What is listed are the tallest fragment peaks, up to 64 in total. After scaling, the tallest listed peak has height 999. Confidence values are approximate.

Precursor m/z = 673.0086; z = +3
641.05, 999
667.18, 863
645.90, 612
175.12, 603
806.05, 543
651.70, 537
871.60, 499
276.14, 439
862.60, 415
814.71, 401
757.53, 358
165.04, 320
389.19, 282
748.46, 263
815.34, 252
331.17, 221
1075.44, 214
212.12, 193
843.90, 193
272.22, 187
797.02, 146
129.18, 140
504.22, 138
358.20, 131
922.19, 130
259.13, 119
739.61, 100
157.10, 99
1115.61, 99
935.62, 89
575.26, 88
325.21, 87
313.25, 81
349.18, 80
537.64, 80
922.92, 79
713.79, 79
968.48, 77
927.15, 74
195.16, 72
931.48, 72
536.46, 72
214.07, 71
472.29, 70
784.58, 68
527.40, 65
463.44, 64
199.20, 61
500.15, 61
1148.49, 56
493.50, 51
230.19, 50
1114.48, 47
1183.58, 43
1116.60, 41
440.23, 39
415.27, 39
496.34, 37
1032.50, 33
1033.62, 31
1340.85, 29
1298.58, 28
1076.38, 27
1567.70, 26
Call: M[+15.9949]QIDSKPEELDRLDRR
How sure: very strong, 99%
Alternatives: -
Molecular formula: C82H141N27O30S | Calculated monoisotopic mass: 2016.0058 Da | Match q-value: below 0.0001 | Precursor neutral mass: 2016.004 Da
Peaks accounted for:
641.05, 999 <y10-H2O++>
667.18, 863 <prec-H2O+++>
645.90, 612 <unassigned>
175.12, 603 <y1>
806.05, 543 <y13-H2O++>
651.70, 537 <b11++>
871.60, 499 <y14++>
276.14, 439 <b2>
862.60, 415 <y14-H2O++>
814.71, 401 <y13++>
757.53, 358 <y12++>
165.04, 320 <unassigned>
389.19, 282 <b3>
748.46, 263 <y12-H2O++>
815.34, 252 <unassigned>
331.17, 221 <y2>
1075.44, 214 <unassigned>
212.12, 193 <unassigned>
843.90, 193 <b14++>
272.22, 187 <unassigned>
797.02, 146 <unassigned>
129.18, 140 <unassigned>
504.22, 138 <b4>
358.20, 131 <y5++ or y8+++>
922.19, 130 <b15++>
259.13, 119 <b2-NH3>
739.61, 100 <unassigned>
157.10, 99 <y1-H2O>
1115.61, 99 <unassigned>
935.62, 89 <y15++>
575.26, 88 <unassigned>
325.21, 87 <unassigned>
313.25, 81 <y2-H2O>
349.18, 80 <unassigned>
537.64, 80 <unassigned>
922.92, 79 <unassigned>
713.79, 79 <y11++>
968.48, 77 <unassigned>
927.15, 74 <unassigned>
195.16, 72 <unassigned>
931.48, 72 <unassigned>
536.46, 72 <unassigned>
214.07, 71 <unassigned>
472.29, 70 <y7++>
784.58, 68 <unassigned>
527.40, 65 <unassigned>
463.44, 64 <unassigned>
199.20, 61 <unassigned>
500.15, 61 <unassigned>
1148.49, 56 <unassigned>
493.50, 51 <unassigned>
230.19, 50 <unassigned>
1114.48, 47 <unassigned>
1183.58, 43 <y9-H2O>
1116.60, 41 <unassigned>
440.23, 39 <unassigned>
415.27, 39 <unassigned>
496.34, 37 <unassigned>
1032.50, 33 <unassigned>
1033.62, 31 <unassigned>
1340.85, 29 <unassigned>
1298.58, 28 <y10>
1076.38, 27 <unassigned>
1567.70, 26 <unassigned>

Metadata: Enzymatic digestion was performed using trypsin. MS instrument: Orbitrap Fusion | fragmentation: HCD. Fragment m/z values are accurate only to about 0.5.